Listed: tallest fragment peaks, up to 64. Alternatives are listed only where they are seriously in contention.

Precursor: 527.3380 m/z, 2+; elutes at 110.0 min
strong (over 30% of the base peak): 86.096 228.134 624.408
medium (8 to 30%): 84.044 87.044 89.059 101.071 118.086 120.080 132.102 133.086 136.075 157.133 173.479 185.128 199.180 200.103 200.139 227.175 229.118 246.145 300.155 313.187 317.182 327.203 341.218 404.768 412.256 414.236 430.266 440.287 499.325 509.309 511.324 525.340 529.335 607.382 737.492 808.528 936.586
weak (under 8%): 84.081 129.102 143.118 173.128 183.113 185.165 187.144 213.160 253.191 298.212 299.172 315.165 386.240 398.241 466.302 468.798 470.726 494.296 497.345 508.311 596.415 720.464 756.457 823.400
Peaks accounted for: 118.086 y1; 246.145 y2; 317.182 y3; 430.266 y4; 529.335 y5; 756.457 y7; 185.128 b2; 298.212 b3; 412.256 b4; 525.340 b5; 624.408 b6; 737.492 b7; 808.528 b8; 936.586 b9; 228.134 y2-H2O; 229.118 y2-NH3; 299.172 y3-H2O; 300.155 y3-NH3; 508.311 b5-NH3; 607.382 b6-NH3; 720.464 b7-NH3; 157.133 a2; 497.345 a5; 596.415 a6; 185.165 LV-CO internal; 199.180 LI-CO internal; 200.103 AQ internal; 213.160 LV internal; 227.175 LI internal; 313.187 IAQ internal; 327.203 NLV internal; 341.218 LIN internal; 440.287 INLV internal; 84.044 immonium Q-NH3; 86.096 immonium L/I; 101.071 immonium Q
Interpretation: ALINLVIAQV [0.99]
Modifications: none
Mass error: +2.0 ppm
Matched intensity: 73%
Cleavages seen: 8 of 9
Taxon: Homo sapiens
Neutral mass: 1052.661 Da

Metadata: Taxon: Homo sapiens. Sample conditions: run type: fraction series; strain: SK-N-MC expressing HLA-A*02:01; material: cells; health: Ewing sarcoma; treatment: interferon gamma; dose: 100 IU/mL; time: 24 h; extract: HLA class I peptides (bb7.2 immunoprecipitation); fraction: 4. The analysis was done without digesting the sample with a protease. How were the spectra acquired? On Orbitrap Fusion, using HCD.